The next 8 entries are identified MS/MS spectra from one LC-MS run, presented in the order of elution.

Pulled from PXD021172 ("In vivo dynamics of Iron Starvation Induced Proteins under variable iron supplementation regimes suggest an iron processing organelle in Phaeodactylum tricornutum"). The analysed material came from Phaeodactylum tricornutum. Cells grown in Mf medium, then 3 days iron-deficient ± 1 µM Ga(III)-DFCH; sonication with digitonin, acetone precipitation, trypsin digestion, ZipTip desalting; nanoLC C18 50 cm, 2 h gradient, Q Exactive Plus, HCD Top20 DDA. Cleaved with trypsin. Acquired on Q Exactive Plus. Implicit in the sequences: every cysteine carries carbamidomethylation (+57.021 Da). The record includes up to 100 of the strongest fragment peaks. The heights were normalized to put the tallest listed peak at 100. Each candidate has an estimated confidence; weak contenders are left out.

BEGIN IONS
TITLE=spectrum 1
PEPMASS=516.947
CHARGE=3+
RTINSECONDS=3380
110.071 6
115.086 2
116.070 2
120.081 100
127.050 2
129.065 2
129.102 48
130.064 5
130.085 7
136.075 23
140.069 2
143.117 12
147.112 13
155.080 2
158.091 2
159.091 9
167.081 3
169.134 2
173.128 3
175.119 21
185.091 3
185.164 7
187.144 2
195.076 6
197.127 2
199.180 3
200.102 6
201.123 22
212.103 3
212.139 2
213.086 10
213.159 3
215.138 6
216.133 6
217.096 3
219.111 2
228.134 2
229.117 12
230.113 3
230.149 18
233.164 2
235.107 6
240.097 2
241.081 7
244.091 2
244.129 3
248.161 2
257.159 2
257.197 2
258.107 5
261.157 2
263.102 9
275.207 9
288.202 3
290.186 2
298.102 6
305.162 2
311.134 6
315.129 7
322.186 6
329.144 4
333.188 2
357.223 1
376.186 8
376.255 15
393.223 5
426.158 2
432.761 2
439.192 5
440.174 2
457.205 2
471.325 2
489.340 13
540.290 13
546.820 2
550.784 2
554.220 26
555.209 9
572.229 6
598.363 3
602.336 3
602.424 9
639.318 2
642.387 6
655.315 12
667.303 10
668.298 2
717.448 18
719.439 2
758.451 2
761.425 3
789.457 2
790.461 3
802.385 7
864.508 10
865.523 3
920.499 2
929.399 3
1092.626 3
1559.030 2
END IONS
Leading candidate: QEAQDLFDIITKK (very high, 99%)
Protein match: Uncharacterized protein (PTTT1_LOCUS11834, A0A8J9S571); Protein positions: 52-64
Fragment matches: imm F 120.08 | y(1)-H2O+ 129.10 | b(5)-H2O+ 554.22 | internal DL-CO 201.12 | internal TK 230.15 | y(6)+ 717.45 | y(3)+ 376.26 | y(1)+ 147.11 | y(4)+ 489.34 | internal DL 229.12 | y(7)+ 864.51 | b(6)-H2O+ 667.30 | y(5)+ 602.42 | internal FD 263.10 | y(2)+ 275.21 | b(5)-NH3+ 555.21 | internal DLF 376.19 | internal AQD 315.13 | y(1)-NH3+ 130.09 | b(2)-NH3+ 241.08 | internal FD-CO 235.11 | b(5)+ 572.23 | b(3)-H2O+ 311.13 | internal AQ 200.10 | internal IT 215.14 | b(4)-H2O+ 439.19 | b(2)+ 258.11 | b(3)+ 329.14 | y(10)-NH3++ 602.34 | b(8)-H2O+ 929.40 | y(9)+ 1092.63 | a(2)+ 230.11 | b(6)-NH3+ 668.30 | y(4)-H2O+ 471.33 | internal QD 244.09 | internal IT-CO 187.14 | internal TK-H2O 212.14 | internal IT-H2O 197.13 | internal LF-CO 233.16 | y(2)-H2O+ 257.20 | y(9)++ 546.82 | b(4)-NH3+ 440.17 | b(4)+ 457.21 | b(2)-H2O+ 240.10 | y(7)++ 432.76 | internal LF 261.16

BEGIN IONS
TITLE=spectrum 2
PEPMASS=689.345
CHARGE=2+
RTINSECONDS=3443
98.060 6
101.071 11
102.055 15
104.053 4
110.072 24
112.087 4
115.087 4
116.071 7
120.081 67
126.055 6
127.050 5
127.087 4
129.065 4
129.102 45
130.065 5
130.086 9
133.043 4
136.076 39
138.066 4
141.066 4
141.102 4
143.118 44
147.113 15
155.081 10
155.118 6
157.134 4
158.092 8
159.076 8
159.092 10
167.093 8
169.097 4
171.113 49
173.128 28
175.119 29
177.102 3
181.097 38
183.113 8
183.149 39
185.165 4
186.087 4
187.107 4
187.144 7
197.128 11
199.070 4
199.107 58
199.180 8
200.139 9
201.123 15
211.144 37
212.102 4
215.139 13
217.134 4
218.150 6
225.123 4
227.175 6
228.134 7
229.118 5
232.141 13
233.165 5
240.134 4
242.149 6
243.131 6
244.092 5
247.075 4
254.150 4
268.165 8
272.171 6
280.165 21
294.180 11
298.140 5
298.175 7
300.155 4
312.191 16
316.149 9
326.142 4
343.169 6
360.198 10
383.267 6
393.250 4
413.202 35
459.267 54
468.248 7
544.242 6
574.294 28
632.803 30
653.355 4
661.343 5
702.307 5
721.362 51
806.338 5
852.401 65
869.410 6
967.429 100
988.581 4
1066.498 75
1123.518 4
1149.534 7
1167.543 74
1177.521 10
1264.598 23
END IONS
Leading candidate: IPTVDMFDVQGR (very high, 99%)
Protein match: EF-hand domain-containing protein (PTTT1_LOCUS53768, A0A8J9X9B1); Protein positions: 354-365
Fragment matches: y(8)+ 967.43 | y(9)+ 1066.50 | y(10)+ 1167.54 | imm F 120.08 | y(7)+ 852.40 | internal PT 199.11 | y(4)+ 459.27 | y(6)+ 721.36 | internal PT-CO 171.11 | a(2)+ 183.15 | internal PT-H2O 181.10 | b(2)+ 211.14 | internal PTVD 413.20 | y(11)++ 632.80 | y(1)+ 175.12 | internal TV-CO 173.13 | y(5)+ 574.29 | y(11)+ 1264.60 | internal PTV-H2O 280.17 | b(3)+ 312.19 | internal TV 201.12 | y(2)+ 232.14 | b(3)-H2O+ 294.18 | imm Q 101.07 | y(3)+ 360.20 | internal VQ-CO 200.14 | internal TVD 316.15 | internal TV-H2O 183.11 | y(1)-NH3+ 158.09 | internal VQ 228.13 | internal PTV 298.18 | y(10)-H2O+ 1149.53 | internal PTVDM 544.24 | y(3)-NH3+ 343.17 | internal TVD-H2O 298.14 | imm M 104.05 | internal DM 247.08 | internal QG 186.09 | imm R-NH3 112.09 | b(4)-H2O+ 393.25

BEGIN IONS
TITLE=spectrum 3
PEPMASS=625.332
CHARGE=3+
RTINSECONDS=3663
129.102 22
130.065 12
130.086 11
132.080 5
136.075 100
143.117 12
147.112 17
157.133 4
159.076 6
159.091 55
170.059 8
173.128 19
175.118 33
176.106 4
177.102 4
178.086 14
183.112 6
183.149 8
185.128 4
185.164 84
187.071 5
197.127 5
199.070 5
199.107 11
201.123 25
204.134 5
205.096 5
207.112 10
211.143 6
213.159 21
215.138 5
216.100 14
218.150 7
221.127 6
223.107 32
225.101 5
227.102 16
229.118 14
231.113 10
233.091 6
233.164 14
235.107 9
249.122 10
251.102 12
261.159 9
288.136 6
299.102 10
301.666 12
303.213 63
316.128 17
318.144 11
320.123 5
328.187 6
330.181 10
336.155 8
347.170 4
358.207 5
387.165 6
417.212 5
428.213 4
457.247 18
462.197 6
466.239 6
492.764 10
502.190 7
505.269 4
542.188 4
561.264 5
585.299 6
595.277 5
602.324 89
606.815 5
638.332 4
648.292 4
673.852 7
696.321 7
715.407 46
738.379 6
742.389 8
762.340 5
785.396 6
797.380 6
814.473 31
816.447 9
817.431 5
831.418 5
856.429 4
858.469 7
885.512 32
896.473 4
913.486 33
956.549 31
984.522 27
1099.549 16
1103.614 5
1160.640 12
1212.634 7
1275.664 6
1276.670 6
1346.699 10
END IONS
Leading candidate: LVWEADGFAAVLPSDKR (very high, 99%)
Protein match: Plasma membrane ATPase (ATPase2-3A, B7GE53); Protein positions: 579-595
Fragment matches: y(5)+ 602.32 | a(2)+ 185.16 | y(2)+ 303.21 | imm W 159.09 | y(6)+ 715.41 | y(1)+ 175.12 | y(8)+ 885.51 | y(9)+ 956.55 | y(7)+ 814.47 | b(2)+ 213.16 | internal WE 316.13 | y(5)++ 301.67 | y(11)+ 1160.64 | y(13)+ 1346.70 | internal LP-CO 183.15 | internal WEAD 502.19 | y(13)++ 673.85 | y(14)++ 738.38 | internal WEA 387.17 | internal LP 211.14 | internal AD-CO 159.08 | y(12)+ iso1 1276.67 | y(12)+ 1275.66 | y(5)-NH3+ 585.30 | internal DGF 320.12 | y(10)+ 1103.61 | internal AD 187.07 | internal GF 205.10 | y(15)++ 831.42 | y(6)++ 358.21 | internal GFAA 347.17 | internal GF-CO 177.10 | internal PSDK 428.21 | y(12)++ 638.33 | y(4)+ 505.27

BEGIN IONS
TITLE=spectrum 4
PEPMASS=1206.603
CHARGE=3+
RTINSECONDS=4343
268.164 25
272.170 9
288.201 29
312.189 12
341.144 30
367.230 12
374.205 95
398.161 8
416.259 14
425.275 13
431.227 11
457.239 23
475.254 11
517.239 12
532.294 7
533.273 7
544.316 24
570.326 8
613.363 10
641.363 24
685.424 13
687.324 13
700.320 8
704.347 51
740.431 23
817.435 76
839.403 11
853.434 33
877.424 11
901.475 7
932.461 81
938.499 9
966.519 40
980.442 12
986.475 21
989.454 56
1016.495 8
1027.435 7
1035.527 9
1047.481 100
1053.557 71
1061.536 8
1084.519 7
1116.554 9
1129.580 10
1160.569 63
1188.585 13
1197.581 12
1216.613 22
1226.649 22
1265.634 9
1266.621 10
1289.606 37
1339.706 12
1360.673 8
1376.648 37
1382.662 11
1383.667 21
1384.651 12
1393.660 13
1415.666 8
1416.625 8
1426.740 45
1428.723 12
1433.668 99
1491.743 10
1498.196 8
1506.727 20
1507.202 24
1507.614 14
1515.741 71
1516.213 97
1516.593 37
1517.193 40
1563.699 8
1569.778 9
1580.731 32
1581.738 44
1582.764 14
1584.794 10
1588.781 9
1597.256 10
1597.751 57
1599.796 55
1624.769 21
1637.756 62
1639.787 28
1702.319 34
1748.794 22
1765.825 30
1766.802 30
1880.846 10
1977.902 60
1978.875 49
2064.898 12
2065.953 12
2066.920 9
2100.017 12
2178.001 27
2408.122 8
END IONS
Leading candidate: TIPIYPGIVKENDLSPDQGFGSEIDDLCQQIR (very high, 99%)
Protein match: Annexin (PTTT1_LOCUS43876, A0A8J9TVY7); Protein positions: 2-33
Fragment matches: y(8)+ 1047.48 | y(12)+ 1433.67 | internal PIY 374.21 | y(7)+ 932.46 | y(6)+ 817.44 | y(27)++ 1515.74 | y(9)+ 1160.57 | y(14)+ 1637.76 | y(17)+ 1977.90 | y(17)++ 989.45 | y(5)+ 704.35 | y(13)+ iso1 1581.74 | y(10)+ 1289.61 | y(11)+ 1376.65 | y(30)++ 1702.32 | y(13)+ 1580.73 | internal PDQ 341.14 | y(15)+ 1765.83 | y(2)+ 288.20 | y(19)+ 2178.00 | internal PGI 268.16 | y(27)-NH3++ 1507.20 | internal PIYPGI 641.36 | y(4)+ 544.32 | y(15)-NH3+ 1748.79 | y(27)-H2O++ 1506.73 | y(3)+ 416.26 | y(5)-NH3+ 687.32 | b(4)+ 425.28 | internal PGIV 367.23 | y(17)-H2O++ 980.44 | y(18)+ 2064.90 | b(3)+ 312.19 | internal IYPG 431.23 | y(16)+ 1880.85 | y(28)++ 1597.26 | y(12)-NH3+ 1416.63 | y(13)-NH3+ 1563.70 | b(5)-H2O+ 570.33 | y(12)-H2O+ 1415.67

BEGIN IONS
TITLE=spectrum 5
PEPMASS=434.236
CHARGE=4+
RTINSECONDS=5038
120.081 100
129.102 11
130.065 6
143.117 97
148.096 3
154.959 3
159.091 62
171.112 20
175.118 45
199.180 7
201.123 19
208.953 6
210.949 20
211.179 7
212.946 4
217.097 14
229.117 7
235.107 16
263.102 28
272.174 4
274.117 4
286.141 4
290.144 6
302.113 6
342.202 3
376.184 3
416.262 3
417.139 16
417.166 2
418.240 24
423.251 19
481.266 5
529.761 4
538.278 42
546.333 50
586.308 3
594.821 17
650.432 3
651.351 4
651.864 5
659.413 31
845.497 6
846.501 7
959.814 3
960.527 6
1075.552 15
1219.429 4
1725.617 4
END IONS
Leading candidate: GIFDLIDDWLKKDR (very high, 99%)
Protein match: Photosystem II D2 protein (psbD, A0T097); Protein positions: 12-25
Fragment matches: imm F 120.08 | a(2)+ 143.12 | imm W 159.09 | y(4)+ 546.33 | y(1)+ 175.12 | y(8)++ 538.28 | y(5)+ 659.41 | internal FD 263.10 | y(3)+ 418.24 | b(2)+ 171.11 | internal DL-CO 201.12 | y(6)++ 423.25 | y(9)++ 594.82 | internal DDW 417.14 | internal FD-CO 235.11 | y(8)+ 1075.55 | internal DL 229.12 | y(6)+ 845.50 | y(2)+ 290.14 | y(7)+ 960.53 | internal DW 302.11 | y(8)-NH3++ 529.76 | internal DW-CO 274.12 | internal DLI 342.20 | y(9)-NH3++ 586.31 | internal IFD 376.18

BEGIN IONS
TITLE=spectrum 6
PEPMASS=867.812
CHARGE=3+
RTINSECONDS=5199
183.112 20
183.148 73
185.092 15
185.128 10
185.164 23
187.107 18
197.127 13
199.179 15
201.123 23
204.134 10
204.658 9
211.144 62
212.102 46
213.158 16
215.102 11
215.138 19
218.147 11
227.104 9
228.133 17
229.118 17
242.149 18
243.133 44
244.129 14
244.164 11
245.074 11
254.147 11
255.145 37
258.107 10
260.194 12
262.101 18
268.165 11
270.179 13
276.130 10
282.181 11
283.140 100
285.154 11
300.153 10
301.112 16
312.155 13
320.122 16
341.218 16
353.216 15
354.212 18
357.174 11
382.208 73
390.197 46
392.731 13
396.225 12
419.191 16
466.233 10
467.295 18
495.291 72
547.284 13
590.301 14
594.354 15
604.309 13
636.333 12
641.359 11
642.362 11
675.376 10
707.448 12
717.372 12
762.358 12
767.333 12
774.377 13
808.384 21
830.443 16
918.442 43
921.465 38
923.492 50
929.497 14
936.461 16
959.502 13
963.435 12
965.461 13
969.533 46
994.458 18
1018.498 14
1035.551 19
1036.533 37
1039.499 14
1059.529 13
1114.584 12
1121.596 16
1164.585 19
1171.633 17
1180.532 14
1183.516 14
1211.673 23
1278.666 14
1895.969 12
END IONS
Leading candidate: IPGGAVLVFDLELLEVKGDFVKDQ (very high, 99%)
Protein match: peptidylprolyl isomerase (PHATRDRAFT_9400, B7FPT3); Protein positions: 110-133
Fragment matches: internal PGGA 283.14 | a(2)+ 183.15 | internal PGGAV 382.21 | b(6)+ 495.29 | b(2)+ 211.14 | y(3)+ 390.20 | b(10)+ 969.53 | internal PGG 212.10 | b(12)+ 1211.67 | y(7)+ 808.38 | y(10)+ 1164.59 | y(9)+ 1035.55 | y(2)+ 262.10 | a(6)+ 467.30 | internal GAV 228.13 | internal GDFV 419.19 | y(8)+ 936.46 | internal GAVL 341.22 | internal GDF 320.12 | b(5)+ 396.23 | b(8)+ 707.45 | y(5)+ 636.33 | b(3)+ 268.17 | y(2)-NH3+ 245.07 | internal GGAV 285.15

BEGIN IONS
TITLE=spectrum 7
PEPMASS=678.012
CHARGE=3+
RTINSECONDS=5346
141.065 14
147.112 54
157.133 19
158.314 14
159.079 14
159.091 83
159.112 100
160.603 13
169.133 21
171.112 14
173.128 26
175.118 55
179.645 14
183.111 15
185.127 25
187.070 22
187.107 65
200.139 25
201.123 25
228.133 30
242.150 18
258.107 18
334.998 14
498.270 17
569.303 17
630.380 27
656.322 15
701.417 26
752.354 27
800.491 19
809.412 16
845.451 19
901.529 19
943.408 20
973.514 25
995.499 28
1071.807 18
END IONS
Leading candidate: SVGSDEIWDAATVALEGALK (high, 90%)
Protein match: threonine--tRNA ligase (PHATR_33493, B5Y5F7); Protein positions: 457-476
Fragment matches: a(2)+ 159.11 | imm W 159.09 | b(2)+ 187.11 | y(1)+ 147.11 | y(6)+ 630.38 | y(7)+ 701.42 | y(8)+ 800.49 | y(9)+ 901.53 | internal GAL 242.15 | internal DAA 258.11

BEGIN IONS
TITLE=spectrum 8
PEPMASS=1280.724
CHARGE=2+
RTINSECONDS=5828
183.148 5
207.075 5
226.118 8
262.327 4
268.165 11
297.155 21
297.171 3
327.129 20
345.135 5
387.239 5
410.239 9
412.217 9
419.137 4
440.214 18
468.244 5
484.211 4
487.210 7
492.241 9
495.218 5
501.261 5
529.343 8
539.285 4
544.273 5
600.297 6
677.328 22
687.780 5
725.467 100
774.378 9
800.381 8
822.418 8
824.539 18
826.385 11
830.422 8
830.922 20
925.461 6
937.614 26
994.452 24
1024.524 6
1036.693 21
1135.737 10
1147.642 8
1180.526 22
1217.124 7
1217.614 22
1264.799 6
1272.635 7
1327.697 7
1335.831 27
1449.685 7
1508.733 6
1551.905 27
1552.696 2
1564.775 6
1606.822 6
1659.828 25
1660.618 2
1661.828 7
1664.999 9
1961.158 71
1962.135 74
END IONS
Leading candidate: ADVNSLPQALSEAEVVIVPVLLQR (very high, 99%)
Protein match: Protein LOW PSII ACCUMULATION 1, chloroplastic (PHATRDRAFT_46317, B7G0T5); Protein positions: 255-278
Fragment matches: y(6)+ 725.47 | y(18)+ 1961.16 | y(14)+ 1551.91 | y(12)+ 1335.83 | y(8)+ 937.61 | y(9)+ 1036.69 | internal PQA 297.16 | y(7)+ 824.54 | y(10)+ 1135.74 | y(15)+ 1665.00 | internal NSLP 412.22 | internal LPQA 410.24 | y(4)+ 529.34 | internal PQ 226.12 | b(5)+ 487.21 | b(16)-NH3+ 1606.82 | b(6)+ 600.30 | y(11)+ 1264.80